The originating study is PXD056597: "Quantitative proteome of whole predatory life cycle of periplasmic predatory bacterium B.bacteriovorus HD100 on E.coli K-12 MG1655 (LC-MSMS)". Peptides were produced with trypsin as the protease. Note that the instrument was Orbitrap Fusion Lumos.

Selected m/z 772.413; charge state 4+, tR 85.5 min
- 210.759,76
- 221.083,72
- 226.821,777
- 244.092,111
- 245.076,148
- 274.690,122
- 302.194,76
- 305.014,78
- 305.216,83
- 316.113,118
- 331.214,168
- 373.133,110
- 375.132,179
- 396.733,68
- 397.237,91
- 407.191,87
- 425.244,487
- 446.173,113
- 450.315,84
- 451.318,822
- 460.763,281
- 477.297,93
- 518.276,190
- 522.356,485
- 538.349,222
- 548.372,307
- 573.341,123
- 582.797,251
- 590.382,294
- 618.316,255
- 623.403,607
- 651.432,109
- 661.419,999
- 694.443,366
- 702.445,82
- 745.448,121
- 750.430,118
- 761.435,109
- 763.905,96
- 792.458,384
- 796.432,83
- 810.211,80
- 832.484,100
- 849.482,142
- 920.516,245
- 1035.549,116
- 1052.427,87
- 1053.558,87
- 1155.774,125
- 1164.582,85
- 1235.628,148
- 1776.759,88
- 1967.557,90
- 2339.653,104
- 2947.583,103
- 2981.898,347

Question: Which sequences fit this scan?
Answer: [TMTpro]-TALAMGADEAIVVNGEGLDNFATAK[TMTpro] (confidence 99%)

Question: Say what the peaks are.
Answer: {"244.09": "GAD internal", "245.08": "DE internal", "305.22": "cleaved tag", "316.11": "ADE internal", "373.13": "GADE internal", "375.13": "MGAD internal", "451.32": "y1", "477.30": "b2", "522.36": "y2", "590.38": "b3", "623.40": "y3", "661.42": "b4", "694.44": "y4", "792.46": "b5", "849.48": "b6", "920.52": "b7", "1035.55": "b8", "1053.56": "y7-NH3", "1164.58": "b9", "1235.63": "b10"}

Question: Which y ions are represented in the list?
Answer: y1, y2, y3 and y4.

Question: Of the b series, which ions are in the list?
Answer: b2, b3, b4, b5, b6, b7, b8, b9 and b10.

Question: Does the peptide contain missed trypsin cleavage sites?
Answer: Zero.